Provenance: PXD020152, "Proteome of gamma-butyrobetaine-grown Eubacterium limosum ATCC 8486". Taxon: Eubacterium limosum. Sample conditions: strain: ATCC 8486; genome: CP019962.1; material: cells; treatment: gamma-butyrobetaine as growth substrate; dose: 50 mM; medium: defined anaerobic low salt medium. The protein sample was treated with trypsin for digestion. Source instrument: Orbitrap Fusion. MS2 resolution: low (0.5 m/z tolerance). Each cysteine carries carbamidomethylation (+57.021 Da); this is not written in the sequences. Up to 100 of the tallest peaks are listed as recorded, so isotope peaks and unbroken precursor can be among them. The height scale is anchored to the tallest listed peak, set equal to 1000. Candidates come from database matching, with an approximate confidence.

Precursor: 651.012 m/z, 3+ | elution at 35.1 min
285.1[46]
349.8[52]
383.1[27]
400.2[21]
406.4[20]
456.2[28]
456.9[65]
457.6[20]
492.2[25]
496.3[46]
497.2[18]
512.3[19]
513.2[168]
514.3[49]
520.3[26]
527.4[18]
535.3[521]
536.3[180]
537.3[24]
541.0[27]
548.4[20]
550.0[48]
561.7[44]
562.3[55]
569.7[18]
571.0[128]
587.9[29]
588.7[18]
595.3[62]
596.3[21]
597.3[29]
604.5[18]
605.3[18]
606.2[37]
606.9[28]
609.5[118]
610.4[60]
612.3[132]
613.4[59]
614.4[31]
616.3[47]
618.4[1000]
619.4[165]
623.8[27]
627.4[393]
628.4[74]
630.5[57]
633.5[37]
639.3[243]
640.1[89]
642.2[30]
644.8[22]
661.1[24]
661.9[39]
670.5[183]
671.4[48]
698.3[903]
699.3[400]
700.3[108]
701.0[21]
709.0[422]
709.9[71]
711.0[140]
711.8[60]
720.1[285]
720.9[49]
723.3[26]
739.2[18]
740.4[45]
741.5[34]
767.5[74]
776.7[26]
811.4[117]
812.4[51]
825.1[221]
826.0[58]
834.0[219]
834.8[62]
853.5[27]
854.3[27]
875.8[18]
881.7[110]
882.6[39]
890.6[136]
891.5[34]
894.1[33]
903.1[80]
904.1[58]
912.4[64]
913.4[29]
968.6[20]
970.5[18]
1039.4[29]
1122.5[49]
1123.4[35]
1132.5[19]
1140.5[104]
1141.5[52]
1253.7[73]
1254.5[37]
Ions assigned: {"535.3": "y4", "698.3": "y5 +Y", "811.4": "y6 +L", "912.4": "y7 +T", "492.2": "y8(2+) +A", "606.2": "y10(2+) +LD", "670.5": "y11(2+) +Q", "720.1": "y12(2+) +V", "834.0": "y14(2+) +DI", "890.6": "y15(2+) +I", "285.1": "b3 +GNI", "400.2": "b4 +D", "513.2": "b5 +I", "612.3": "b6 +V", "740.4": "b7 +Q", "853.5": "b8 +L", "1039.4": "b10 +DA", "1140.5": "b11 +T", "571.0": "b11(2+)", "1253.7": "b12 +L", "627.4": "b12(2+)", "709.0": "b13(2+) +Y", "903.1": "b16(2+) +PQY", "711.0": "y12-H2O(2+)", "825.1": "y14-H2O(2+)", "881.7": "y15-H2O(2+)", "383.1": "b4-NH3", "595.3": "b6-NH3", "723.3": "b7-NH3", "1122.5": "b11-H2O", "618.4": "b12-H2O(2+)", "514.3": "b5 iso1", "536.3": "y4 iso1", "596.3": "b6-NH3 iso1", "613.4": "b6 iso1", "699.3": "y5 iso1", "913.4": "y7 iso1", "1123.4": "b11-H2O iso1", "1141.5": "b11 iso1", "1254.5": "b12 iso1"}
Peptide: GNIDIVQLDATLYPQYK (prob. 0.99)
Mods: none
Molecular formula: C89H139N21O28
Intensity explained: 71%
Bond coverage: 13 of 16
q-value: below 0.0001
Organism: Eubacterium limosum
Measured neutral mass: 1950.014 Da